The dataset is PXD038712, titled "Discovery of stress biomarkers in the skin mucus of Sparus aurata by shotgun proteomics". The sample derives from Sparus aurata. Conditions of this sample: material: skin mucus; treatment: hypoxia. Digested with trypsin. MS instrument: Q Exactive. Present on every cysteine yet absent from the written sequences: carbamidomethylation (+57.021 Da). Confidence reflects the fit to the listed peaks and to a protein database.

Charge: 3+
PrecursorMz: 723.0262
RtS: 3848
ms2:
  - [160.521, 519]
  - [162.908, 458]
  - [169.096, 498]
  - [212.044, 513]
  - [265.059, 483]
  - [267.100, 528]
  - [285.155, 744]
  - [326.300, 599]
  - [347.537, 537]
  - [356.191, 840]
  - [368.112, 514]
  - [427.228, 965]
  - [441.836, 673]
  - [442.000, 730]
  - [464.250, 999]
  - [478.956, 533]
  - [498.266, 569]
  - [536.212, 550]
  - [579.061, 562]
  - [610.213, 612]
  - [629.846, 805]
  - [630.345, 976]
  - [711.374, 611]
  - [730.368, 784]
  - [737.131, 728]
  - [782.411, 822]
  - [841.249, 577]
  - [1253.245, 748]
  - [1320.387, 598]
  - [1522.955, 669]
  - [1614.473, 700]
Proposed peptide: AAAAAAAAAAAAAAPSEEPEVNGSK
Match confidence: high, 90%
Competing matches: nothing close
Mods: none
Molecular formula: C90H147N27O35
Observed mass: 2166.057 Da
Peaks accounted for:
285.155	b(4)
356.191	b(5)
427.228	b(6)
498.266	b(7)
711.374	b(10)
730.368	y(7)
782.411	b(11)